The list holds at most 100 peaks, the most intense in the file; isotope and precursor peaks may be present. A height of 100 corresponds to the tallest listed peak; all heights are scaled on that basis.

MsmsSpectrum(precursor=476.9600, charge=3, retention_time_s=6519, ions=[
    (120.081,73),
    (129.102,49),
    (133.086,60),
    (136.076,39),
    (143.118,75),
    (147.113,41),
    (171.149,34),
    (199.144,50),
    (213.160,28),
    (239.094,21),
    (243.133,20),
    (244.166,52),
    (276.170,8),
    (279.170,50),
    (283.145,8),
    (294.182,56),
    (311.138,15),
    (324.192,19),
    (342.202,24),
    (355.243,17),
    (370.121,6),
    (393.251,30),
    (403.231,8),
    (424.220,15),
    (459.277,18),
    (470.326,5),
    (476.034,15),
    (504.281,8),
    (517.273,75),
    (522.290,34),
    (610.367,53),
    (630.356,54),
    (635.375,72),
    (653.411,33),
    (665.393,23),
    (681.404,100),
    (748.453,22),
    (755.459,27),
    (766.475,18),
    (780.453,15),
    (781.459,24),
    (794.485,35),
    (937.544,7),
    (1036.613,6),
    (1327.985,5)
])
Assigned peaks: 147.11 y1 +K | 294.18 y2 +F | 393.25 y3 +V | 522.29 y4 +E | 635.38 y5 +L | 748.45 y6 +L | 665.39 y12^2 | 199.14 b2 +VV | 355.24 b3 +R | 610.37 b6 +PSA | 681.40 b7 +A | 794.49 b8 +L | 1036.61 b10 +LE | 129.10 y1-H2O | 276.17 y2-H2O | 504.28 y4-H2O | 171.15 a2 | 653.41 a7 | 243.13 int(LE) | 324.19 int(LEV-H2O) | 342.20 int(LEV) | 120.08 imm(F)
Hits:
1) VVRPSAALLEVFK - 0.99
Theoretical neutral mass: 1427.8500 Da
Mass error: +5.7 ppm
Bond coverage: 10 of 12
Species: Caenorhabditis elegans
Residues the ladder does not order: P4-A6

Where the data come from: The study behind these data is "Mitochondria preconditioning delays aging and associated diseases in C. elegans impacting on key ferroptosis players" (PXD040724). Organism(s): Caenorhabditis elegans. Recorded for this sample: material: whole worms; extract: tryptic digest of worm lysate. Protease for the digest: trypsin. The instrument in this experiment was Q Exactive.